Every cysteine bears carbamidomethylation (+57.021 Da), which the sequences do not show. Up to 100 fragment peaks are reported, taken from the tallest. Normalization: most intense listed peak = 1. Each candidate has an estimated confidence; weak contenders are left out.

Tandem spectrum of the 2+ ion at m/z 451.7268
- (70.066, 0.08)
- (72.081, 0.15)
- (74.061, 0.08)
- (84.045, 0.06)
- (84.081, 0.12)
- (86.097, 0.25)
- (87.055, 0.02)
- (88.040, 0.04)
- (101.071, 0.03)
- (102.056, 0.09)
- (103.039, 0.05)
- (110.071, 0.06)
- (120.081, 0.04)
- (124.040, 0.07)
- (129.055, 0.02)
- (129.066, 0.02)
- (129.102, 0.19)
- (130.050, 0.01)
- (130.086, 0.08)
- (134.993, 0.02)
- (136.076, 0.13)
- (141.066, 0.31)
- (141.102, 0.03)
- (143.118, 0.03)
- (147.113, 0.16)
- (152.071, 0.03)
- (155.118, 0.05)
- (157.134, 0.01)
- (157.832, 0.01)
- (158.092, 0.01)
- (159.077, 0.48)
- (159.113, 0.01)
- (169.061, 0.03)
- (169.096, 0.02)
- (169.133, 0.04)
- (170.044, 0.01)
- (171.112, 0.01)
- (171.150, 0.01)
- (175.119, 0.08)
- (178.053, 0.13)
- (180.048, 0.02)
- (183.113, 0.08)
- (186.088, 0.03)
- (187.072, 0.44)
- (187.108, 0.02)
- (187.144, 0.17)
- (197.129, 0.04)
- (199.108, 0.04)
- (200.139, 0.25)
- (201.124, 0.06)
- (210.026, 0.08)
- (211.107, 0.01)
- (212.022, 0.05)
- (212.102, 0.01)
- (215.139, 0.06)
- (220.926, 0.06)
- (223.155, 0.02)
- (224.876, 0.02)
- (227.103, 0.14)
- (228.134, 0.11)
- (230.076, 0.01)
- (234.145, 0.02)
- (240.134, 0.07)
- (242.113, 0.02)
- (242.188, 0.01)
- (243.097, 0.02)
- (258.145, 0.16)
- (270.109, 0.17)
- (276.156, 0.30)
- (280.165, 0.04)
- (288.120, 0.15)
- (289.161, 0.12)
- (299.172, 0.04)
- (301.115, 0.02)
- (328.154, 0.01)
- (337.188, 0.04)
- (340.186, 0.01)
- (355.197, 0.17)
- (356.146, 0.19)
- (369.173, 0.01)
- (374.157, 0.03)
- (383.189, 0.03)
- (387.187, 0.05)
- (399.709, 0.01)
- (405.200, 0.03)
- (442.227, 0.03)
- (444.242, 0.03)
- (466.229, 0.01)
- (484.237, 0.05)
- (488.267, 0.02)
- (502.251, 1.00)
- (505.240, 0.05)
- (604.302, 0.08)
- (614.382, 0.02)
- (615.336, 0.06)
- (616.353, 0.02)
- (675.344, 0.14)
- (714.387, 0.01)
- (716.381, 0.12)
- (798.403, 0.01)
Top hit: GETLPEEK
Probability correct: 99%
PTMs: none
Chemical formula: C38H63N9O16
Monoisotopic mass: 901.4393 Da
Mass error: -0.3 ppm
Matched intensity: 59%
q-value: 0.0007
Protein: Lysine--tRNA ligase, cytoplasmic (KRS1, P15180)
Precursor neutral mass: 901.439 Da
Order taken from the database: G1-E2
Peak assignments:
y1	147.113
y2	276.156
y3	405.200
y4	502.251
y5	615.336
y6	716.381
b2	187.072
b3	288.120
y1-H2O	129.102
y1-NH3	130.086
y2-H2O	258.145
y3-H2O	387.187
y4-H2O	484.237
b2-H2O	169.061
b3-H2O	270.109
b4-H2O	383.189
a2	159.077
int(TL-CO)	187.144
int(TL-H2O)	197.129
int(PE-CO)	199.108
int(TL)	215.139
int(PE)	227.103
int(LPE)	340.186
int(PEE)	356.146
immonium P	70.066
immonium T	74.061
immonium E-H2O	84.045
immonium K-NH3	84.081
immonium L/I	86.097
immonium E	102.056

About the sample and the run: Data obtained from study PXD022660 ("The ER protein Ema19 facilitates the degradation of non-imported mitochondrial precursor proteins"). The study covers Chlamydomonas reinhardtii and Saccharomyces cerevisiae. The sample: material: cell lysate; medium: full medium with 2% glucose; extract: GFP-Trap co-immunoprecipitation, on-bead tryptic digest. Digest: trypsin. Which instrument? Q Exactive HF. Processing: isotope clusters collapsed and converted to charge 1; other peaks left as measured.